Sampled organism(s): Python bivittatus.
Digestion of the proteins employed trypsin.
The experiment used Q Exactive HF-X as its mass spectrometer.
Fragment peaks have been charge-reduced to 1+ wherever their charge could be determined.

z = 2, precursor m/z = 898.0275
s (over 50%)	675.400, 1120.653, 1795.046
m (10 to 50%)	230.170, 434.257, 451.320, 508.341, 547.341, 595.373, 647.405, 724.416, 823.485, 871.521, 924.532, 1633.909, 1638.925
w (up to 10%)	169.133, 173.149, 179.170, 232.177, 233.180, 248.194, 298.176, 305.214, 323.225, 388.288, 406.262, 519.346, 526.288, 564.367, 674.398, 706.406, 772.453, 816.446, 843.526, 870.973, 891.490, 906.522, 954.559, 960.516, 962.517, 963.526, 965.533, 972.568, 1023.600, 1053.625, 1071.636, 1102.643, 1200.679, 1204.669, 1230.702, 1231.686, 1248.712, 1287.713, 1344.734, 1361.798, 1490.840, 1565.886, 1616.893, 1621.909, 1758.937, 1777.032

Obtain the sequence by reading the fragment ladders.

Precursor: m/z 898.0275; charge: 2+; neutral mass: 1794.040 Da.

y series, C-terminal end first, starting from the mass of water plus a proton (19.018):
y1 451.320: +432.302 = K(+304.21)
y2 508.341: +57.021 = G
y3 595.373: +87.032 = S
y4 724.416: +129.043 = E
y5 823.485: +99.069 = V
y6 924.532: +101.047 = T
y7 1023.600: +99.068 = V
y8 1120.653: +97.053 = P
y9 1248.712: +128.059 = Q
y10 1361.798: +113.086 = L/I
Gap from the last y ion to MH+: 433.25 = E with the terminal +304.21

b series, reading in from the N-terminus, initial value a proton (1.007):
b1 434.257: +433.250 = E with the terminal +304.21
b2 547.341: +113.084 = L/I
b3 675.400: +128.059 = Q
b4 772.453: +97.053 = P
b5 871.521: +99.068 = V
b6 972.568: +101.047 = T
b7 1071.636: +99.068 = V
b8 1200.679: +129.043 = E
b9 1287.713: +87.034 = S
b10 1344.734: +57.021 = G
What is left from the last b ion to MH+ less water: 432.30 = K(+304.21)

For the matched peptide, [+304.2071]-ELQPVTVESGK[+304.2071], the calculated mass is 1794.038 Da. The mass differences alone cannot distinguish L from I.

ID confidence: high
Interpreted peaks: 298.176 [internal-PVT], 305.214 [whole tag], 406.262 [a1], 434.257 [b1], 451.320 [y1], 508.341 [y2], 519.346 [a2], 526.288 [internal-PVTVE], 547.341 [b2], 595.373 [y3], 647.405 [a3], 675.400 [b3], 706.406 [y4-H2O], 724.416 [y4], 772.453 [b4], 823.485 [y5], 843.526 [a5], 871.521 [b5], 906.522 [y6-H2O], 924.532 [y6], 954.559 [b6-H2O], 972.568 [b6], 1023.600 [y7], 1053.625 [b7-H2O], 1071.636 [b7], 1102.643 [y8-H2O], 1120.653 [y8], 1200.679 [b8], 1230.702 [y9-H2O], 1231.686 [y9-NH3], 1248.712 [y9], 1287.713 [b9], 1344.734 [b10], 1361.798 [y10], 1795.046 [p]